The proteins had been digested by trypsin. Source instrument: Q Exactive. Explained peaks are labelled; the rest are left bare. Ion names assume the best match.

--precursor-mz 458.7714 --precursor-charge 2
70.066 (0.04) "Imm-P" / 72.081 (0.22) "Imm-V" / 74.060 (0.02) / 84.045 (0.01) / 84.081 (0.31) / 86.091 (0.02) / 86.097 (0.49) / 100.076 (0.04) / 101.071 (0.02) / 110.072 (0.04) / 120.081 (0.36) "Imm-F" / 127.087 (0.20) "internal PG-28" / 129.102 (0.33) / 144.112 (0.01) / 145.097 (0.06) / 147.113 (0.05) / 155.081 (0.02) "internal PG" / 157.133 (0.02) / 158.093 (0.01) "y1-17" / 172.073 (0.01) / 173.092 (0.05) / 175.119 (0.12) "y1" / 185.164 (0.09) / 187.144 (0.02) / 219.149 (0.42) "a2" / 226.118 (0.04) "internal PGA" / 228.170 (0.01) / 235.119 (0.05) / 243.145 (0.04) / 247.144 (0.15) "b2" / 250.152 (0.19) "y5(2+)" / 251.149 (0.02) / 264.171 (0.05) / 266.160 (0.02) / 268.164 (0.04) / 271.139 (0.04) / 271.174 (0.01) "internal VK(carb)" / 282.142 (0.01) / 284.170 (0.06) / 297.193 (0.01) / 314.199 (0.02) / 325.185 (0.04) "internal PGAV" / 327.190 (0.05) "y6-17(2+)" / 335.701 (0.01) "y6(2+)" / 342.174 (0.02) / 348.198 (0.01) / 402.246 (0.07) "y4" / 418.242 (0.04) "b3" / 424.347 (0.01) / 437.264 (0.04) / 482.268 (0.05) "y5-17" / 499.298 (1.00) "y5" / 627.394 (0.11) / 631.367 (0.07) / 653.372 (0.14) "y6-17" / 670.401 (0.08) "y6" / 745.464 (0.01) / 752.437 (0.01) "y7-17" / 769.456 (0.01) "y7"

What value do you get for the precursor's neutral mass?
Multiplying (m/z − 1.00728) by 2 gives a neutral mass of 915.528 Da.

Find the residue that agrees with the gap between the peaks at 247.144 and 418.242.
The step is 171.098; lysine (K) with carbamylation has residue mass 171.101 and matches it.

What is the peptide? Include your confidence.
FVK(carb)PGAVR (prob. 90%)

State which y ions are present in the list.
y1, y4, y5, y6 and y7.

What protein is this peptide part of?
Glucosylceramidase (DPMN_085473, A0A9D4BJG7), residues 407 to 414 (other genes whose proteins hold it: 1).

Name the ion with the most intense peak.
m/z: 499.298 | Ion: y5 | Description: the last 5 residues (PGAVR), charge 1+

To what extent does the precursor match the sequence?
By calculation the m/z is 458.7718, which means an error of -0.9 ppm.